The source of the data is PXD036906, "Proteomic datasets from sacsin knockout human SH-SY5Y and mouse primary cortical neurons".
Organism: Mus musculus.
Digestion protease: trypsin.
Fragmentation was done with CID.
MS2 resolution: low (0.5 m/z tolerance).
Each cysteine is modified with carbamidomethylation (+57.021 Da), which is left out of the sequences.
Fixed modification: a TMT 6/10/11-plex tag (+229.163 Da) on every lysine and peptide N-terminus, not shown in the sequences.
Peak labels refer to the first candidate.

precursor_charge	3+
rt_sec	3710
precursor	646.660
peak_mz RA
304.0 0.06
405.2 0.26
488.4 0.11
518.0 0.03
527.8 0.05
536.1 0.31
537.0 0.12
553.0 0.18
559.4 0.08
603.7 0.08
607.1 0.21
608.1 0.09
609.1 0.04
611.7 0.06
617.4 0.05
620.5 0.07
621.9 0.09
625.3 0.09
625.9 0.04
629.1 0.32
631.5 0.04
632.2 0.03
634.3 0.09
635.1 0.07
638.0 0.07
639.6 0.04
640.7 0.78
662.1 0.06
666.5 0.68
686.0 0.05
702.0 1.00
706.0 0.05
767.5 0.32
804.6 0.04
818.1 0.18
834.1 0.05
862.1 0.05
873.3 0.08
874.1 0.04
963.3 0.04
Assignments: y3+ +TER (405.2), y4+ +M (536.1), y5+ +A (607.1), y8+ +EQV (963.3), y11++ +AML (639.6), b7+ (862.1), b8++ +L (488.4), b9++ +E (553.0), b11++ +QV (666.5), b12++ +A (702.0), b13++ +M (767.5), b14++ +T (818.1), b15-H2O++ (873.3), prec-H2O+++ (640.7), y4+ isotope (537.0), y5+ isotope (608.1)
Leading candidate: ANTGSAMLEQVAMTER (prob. 0.99)
Formula: C76[13C]4H137N22[15N]O28S2; Monoisotopic mass: 1936.9549 Da; Explained intensity: 73%; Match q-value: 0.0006